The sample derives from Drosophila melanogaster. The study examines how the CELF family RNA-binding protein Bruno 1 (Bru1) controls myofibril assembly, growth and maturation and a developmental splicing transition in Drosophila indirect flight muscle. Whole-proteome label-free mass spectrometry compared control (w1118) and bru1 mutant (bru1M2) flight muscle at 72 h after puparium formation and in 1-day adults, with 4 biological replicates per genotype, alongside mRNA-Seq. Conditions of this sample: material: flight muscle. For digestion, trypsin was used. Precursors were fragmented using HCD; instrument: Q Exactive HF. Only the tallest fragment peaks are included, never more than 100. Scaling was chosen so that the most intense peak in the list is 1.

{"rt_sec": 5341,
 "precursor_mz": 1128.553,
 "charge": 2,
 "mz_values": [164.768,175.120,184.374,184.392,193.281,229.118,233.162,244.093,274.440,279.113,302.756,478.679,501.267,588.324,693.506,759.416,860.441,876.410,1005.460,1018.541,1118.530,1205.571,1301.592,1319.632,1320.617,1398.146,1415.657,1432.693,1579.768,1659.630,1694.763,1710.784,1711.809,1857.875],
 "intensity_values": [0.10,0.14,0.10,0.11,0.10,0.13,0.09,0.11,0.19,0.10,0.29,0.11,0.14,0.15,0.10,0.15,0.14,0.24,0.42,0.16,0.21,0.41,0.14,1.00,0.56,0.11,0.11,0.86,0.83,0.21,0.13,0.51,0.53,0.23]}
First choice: IGVEFMFINSLEQC[Carbamidomethyl]NWIR - 99%
Modifications: carbamidomethylation on C14
Calculated mass: 2255.0867 Da
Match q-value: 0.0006
Protein match: 2-oxoglutarate dehydrogenase, mitochondrial (Ogdh1, A8JNU6)
Precursor neutral mass: 2255.091 Da
Assigned peaks: y1 = 175.120, y4 = 588.324, y6 = 876.410, y7 = 1005.460, y8 = 1118.530, y9 = 1205.571, y10 = 1319.632, y11 = 1432.693, y12 = 1579.768, y13 = 1710.784, y14 = 1857.875, y10-H2O = 1301.592, y11-NH3 = 1415.657, int VE = 229.118, int FM = 279.113